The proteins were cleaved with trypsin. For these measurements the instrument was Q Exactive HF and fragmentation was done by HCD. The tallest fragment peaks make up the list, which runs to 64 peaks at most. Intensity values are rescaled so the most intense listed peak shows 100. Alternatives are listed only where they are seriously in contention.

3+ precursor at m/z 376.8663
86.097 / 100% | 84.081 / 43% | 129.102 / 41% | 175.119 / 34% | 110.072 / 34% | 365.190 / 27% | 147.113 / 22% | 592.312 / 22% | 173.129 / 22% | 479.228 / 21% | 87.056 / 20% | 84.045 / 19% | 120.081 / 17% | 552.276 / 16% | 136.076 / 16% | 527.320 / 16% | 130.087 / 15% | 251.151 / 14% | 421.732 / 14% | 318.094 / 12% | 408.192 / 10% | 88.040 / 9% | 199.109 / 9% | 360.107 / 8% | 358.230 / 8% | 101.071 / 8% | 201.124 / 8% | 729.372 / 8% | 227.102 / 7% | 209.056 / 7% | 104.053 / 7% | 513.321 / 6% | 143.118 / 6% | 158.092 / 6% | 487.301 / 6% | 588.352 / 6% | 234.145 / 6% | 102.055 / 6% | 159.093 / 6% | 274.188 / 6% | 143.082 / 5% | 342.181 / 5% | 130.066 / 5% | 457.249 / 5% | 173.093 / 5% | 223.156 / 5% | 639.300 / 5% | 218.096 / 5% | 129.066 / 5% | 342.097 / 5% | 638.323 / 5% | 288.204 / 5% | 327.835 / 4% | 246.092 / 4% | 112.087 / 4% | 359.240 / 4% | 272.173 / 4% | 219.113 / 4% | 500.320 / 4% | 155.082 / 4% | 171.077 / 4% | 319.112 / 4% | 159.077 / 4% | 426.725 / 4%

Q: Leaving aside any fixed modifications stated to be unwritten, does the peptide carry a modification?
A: Yes. Modification(s): propionamide on C8.

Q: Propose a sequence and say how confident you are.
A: NTALHLAC[+71.0371]SK [0.90]

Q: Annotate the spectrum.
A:
K-NH3 immonium 84.081
L/I immonium 86.097
a1+ 87.056
H immonium 110.072
y1-H2O+ 129.102
y1-NH3+ 130.087
y1+ 147.113
y2+ 234.145
y6++ 365.190
y3+ 408.192
y7++ 421.732
y8++ 457.249
y4+ 479.228
y5+ 592.312
y6+ 729.372

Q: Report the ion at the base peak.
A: mz=86.097; ion=L/I immonium; description=the immonium ion of leucine or isoleucine

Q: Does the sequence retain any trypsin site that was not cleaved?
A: None present.